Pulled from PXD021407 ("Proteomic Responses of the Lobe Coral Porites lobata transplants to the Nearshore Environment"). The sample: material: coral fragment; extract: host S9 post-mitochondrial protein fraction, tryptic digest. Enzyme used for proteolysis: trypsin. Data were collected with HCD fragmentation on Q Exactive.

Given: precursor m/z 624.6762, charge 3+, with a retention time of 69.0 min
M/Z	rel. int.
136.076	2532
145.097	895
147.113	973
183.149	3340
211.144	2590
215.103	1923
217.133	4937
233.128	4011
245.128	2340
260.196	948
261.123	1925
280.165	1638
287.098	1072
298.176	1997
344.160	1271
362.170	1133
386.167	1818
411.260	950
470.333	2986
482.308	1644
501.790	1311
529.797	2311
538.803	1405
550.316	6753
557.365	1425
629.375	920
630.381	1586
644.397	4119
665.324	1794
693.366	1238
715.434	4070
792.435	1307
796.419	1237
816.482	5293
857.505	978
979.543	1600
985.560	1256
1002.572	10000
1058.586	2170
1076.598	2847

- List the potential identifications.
  VDGNPISLPYTASSPLIK (confident, 99%)

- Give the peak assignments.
  136.076 Imm-Y, 147.113 y(1), 183.149 internal PI-CO, 211.144 internal PI, 215.103 b(2), 233.128 internal PY-CO, 260.196 y(2), 261.123 internal PY, 280.165 internal PIS-H2O, 287.098 internal DGN, 298.176 internal PIS, 344.160 internal PYT-H2O, 362.170 internal PYT, 386.167 b(4), 411.260 internal PISL, 470.333 y(4), 529.797 y(10)-H2O 2+, 538.803 y(10) 2+, 557.365 y(5), 644.397 y(6), 665.324 b(7)-H2O, 715.434 y(7), 792.435 y(15)-NH3 2+, 796.419 b(8), 816.482 y(8), 979.543 y(9), 1058.586 y(10)-H2O, 1076.598 y(10)

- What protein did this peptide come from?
  Uncharacterized protein (PLOB_00033633, A0ABN8P0M1), residues 475 to 492.

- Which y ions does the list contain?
  y1, y2, y4, y5, y6, y7, y8, y9 and y10.